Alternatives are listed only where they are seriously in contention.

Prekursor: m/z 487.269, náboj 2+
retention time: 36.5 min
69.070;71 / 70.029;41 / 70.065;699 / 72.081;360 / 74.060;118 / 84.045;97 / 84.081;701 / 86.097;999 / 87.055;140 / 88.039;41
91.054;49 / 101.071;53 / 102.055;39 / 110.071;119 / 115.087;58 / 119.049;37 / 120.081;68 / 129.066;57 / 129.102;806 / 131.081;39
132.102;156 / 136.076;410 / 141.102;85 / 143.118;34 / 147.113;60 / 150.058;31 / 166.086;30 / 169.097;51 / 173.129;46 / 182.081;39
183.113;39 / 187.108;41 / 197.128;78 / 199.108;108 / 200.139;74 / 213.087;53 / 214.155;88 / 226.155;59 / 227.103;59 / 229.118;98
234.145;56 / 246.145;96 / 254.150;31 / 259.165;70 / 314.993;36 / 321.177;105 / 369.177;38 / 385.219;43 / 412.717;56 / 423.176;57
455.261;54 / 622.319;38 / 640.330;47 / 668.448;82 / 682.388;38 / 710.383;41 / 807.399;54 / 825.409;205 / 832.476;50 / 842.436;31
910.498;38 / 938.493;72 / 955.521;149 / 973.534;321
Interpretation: QIKETGANL
Assignment confidence: fairly confident
PTMs: none | Molecular formula: C41H72N12O15 | Matched intensity: 41% | Bonds covered: 2 of 8 | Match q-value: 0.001 | Protein match: T-complex protein 1 subunit epsilon (CCT5, P48643) | Residues: 291-299 | Protein's organism: Homo sapiens | Neutral mass: 972.523 Da | Order not fixed by the main ion series: Q1-A7
Identified fragments: 132.102 y1 | 246.145 y2 | 842.436 b8 | 229.118 y2-NH3 | 640.330 b6-NH3 | 710.383 b7-H2O | 825.409 b8-NH3 | 412.717 b8-H2O²⁺ | 101.071 a1 | 214.155 a2 | 973.534 prec | 74.060 immonium T | 84.045 immonium E-H2O | 84.081 immonium K-NH3 | 86.097 immonium L/I | 87.055 immonium N | 102.055 immonium E

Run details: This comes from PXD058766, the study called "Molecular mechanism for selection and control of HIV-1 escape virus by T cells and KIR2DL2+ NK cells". The study covers Homo sapiens and Human immunodeficiency virus 1. Sample details: strain: CD4.221-C*12:02; material: B lymphoblastoid cells; treatment: HIV-1 NL4-3 PolV472A infection; genotype: virus Pol V472A mutant; time: 3 days post infection; extract: HLA class I peptides (W6/32 immunoprecipitation); fraction: even fraction pool. The peptides under study were measured in the absence of a protease digestion step. Acquisition instrument: Q Exactive HF.